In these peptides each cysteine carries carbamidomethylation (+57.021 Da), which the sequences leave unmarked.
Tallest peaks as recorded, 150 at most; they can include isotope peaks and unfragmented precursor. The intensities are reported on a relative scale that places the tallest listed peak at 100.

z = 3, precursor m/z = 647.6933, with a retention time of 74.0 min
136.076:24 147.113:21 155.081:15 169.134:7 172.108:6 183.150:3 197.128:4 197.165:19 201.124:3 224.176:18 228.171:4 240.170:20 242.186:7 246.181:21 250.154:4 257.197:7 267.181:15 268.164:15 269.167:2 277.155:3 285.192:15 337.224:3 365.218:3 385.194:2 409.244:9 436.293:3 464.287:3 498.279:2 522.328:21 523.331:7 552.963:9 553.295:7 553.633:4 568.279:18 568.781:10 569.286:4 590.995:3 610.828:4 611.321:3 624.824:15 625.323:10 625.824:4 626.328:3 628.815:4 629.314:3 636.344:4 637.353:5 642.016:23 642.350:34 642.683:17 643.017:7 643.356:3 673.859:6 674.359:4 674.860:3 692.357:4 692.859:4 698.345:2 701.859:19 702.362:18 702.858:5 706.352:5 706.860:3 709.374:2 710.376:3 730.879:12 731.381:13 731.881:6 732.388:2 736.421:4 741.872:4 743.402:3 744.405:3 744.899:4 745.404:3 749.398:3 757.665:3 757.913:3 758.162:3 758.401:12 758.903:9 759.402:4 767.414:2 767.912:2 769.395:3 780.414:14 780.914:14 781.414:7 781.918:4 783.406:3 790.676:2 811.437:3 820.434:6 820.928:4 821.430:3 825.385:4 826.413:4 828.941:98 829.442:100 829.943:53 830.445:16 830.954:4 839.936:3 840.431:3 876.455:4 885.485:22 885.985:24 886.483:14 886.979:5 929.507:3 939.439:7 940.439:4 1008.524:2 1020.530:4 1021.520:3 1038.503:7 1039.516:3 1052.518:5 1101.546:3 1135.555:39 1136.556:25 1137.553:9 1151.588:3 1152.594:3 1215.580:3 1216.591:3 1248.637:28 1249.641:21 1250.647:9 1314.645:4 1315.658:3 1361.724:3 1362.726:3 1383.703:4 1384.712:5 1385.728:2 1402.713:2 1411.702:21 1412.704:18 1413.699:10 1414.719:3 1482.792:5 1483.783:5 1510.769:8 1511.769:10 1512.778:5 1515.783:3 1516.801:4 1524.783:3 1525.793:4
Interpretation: [Carbamyl]-KLPVNGFRSYVDLYVK
How sure: secure
Lower-ranked matches: none close
Modifications: carbamylation on the N-terminus | Molecular formula: C91H141N23O24 | Theoretical neutral mass: 1940.0520 Da | Error: +3.1 ppm | Protein: DNA topoisomerase 2-beta (TOP2B, Q02880) | Taxon: Homo sapiens | Neutral mass: 1940.058 Da | Order not shown by the fragments: G6-Y10
Explained peaks: 147.113 = y1 | 246.181 = y2 | 409.244 = y3 | 522.328 = y4 | 637.353 = y5 | 736.421 = y6 | 673.859 = y11^2+ | 730.879 = y12^2+ | 780.414 = y13^2+ | 828.941 = y14^2+ | 552.963 = y14^3+ | 885.485 = y15^2+ | 172.108 = b1 | 285.192 = b2 | 710.376 = b12^2+ | 228.171 = y2-18 | 636.344 = y10-18^2+ | 820.434 = y14-17^2+ | 267.181 = b2-18 | 268.164 = b2-17 | 365.218 = b3-17 | 464.287 = b4-17 | 1402.713 = b12-17 | 701.859 = b12-17^2+ | 1515.783 = b13-17 | 757.913 = b13-18^2+ | 758.401 = b13-17^2+ | 839.936 = b14-17^2+ | 257.197 = a2 | 642.016 = precursor-17^3+ | 169.134 = internal PV-28 | 197.128 = internal PV | 277.155 = internal LY | 136.076 = Y immonium | 269.167 = b2-17 isotope | 523.331 = y4 isotope | 553.295 = y14^3+ isotope | 553.633 = y14^3+ 2nd isotope | 642.350 = precursor-17^3+ isotope | 642.683 = precursor-17^3+ 2nd isotope | 643.017 = precursor-17^3+ 3rd isotope | 674.359 = y11^2+ isotope | 674.860 = y11^2+ 2nd isotope | 702.362 = b12-17^2+ isotope | 702.858 = b12-17^2+ 2nd isotope | 731.381 = y12^2+ isotope | 731.881 = y12^2+ 2nd isotope | 732.388 = y12^2+ 3rd isotope | 758.903 = b13-17^2+ isotope | 759.402 = b13-17^2+ 2nd isotope | 780.914 = y13^2+ isotope | 781.414 = y13^2+ 2nd isotope | 781.918 = y13^2+ 3rd isotope | 820.928 = y14-17^2+ isotope | 821.430 = y14-17^2+ 2nd isotope | 829.442 = y14^2+ isotope | 829.943 = y14^2+ 2nd isotope | 830.445 = y14^2+ 3rd isotope | 840.431 = b14-17^2+ isotope | 885.985 = y15^2+ isotope | 886.483 = y15^2+ 2nd isotope | 886.979 = y15^2+ 3rd isotope

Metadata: Origin (species): Homo sapiens. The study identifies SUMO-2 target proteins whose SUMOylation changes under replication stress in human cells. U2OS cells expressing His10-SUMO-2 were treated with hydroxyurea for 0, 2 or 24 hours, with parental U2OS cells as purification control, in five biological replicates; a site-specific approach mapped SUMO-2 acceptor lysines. The sample: strain: U2OS; treatment: hydroxyurea; time: 24 h; extract: His10-SUMO-2 conjugate purification (denaturing). The enzyme used for digestion was trypsin. Peptide fragmentation: HCD.